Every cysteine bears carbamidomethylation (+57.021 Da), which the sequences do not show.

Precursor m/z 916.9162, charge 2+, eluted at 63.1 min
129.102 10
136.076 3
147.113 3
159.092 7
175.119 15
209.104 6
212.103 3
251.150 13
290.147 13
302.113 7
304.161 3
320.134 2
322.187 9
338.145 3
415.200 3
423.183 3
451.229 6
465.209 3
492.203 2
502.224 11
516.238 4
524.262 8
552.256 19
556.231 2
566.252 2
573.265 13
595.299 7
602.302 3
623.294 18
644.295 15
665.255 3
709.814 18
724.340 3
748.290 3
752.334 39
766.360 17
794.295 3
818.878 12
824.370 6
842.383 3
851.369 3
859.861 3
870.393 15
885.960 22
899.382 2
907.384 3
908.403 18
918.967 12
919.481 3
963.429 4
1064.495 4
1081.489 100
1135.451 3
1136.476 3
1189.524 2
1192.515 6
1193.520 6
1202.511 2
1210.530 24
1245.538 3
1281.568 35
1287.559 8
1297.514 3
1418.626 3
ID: WDLHAEPNPEAGPEDR - 99%
Mods: none
Precursor mass error: +2.9 ppm
Intensity explained: 76%
Backbone bonds with an ion: 11 of 15
Source protein: Diacylglycerol kinase zeta (DGKZ, Q13574)
Protein positions: 419-434
Taxon: Homo sapiens
Order not fixed by the main ion series: W1-D2, P7-N8, P9-E10, P13-E14
Peak annotations: 159.09 = immonium W | 175.12 = y1 | 209.10 = internal HA | 212.10 = internal PN | 251.15 = internal LH | 290.15 = y2 | 302.11 = b2 | 320.13 = internal HAE-H2O | 322.19 = internal LHA | 338.15 = internal HAE | 415.20 = b3 | 451.23 = internal LHAE | 516.24 = y4 | 524.26 = a4 | 552.26 = b4 | 556.23 = y5-NH3 | 566.25 = internal PNPEAG | 573.27 = y5 | 595.30 = a5 | 623.29 = b5 | 644.30 = y6 | 709.81 = y13++ | 724.34 = a6 | 752.33 = b6 | 766.36 = y14++ | 870.39 = y8 | 908.40 = prec-NH3++ | 963.43 = b8 | 1081.49 = y10 | 1189.52 = b10 | 1192.52 = y11-H2O | 1193.52 = y11-H2O 13C | 1210.53 = y11 | 1281.57 = y12 | 1418.63 = y13

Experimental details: The origin of the sample is Homo sapiens. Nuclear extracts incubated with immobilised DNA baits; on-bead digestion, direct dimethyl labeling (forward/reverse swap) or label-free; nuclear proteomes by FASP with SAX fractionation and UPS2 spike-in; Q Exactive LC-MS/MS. Recorded for this sample: material: peripheral blood mononuclear cell nuclear extract; treatment: none (nuclear proteome); extract: nuclear extract, FASP digest; method: label-free, SAX fractionation; fraction: SAX pH 3. The peptides come from proteins digested with trypsin. The spectra were recorded with HCD fragmentation.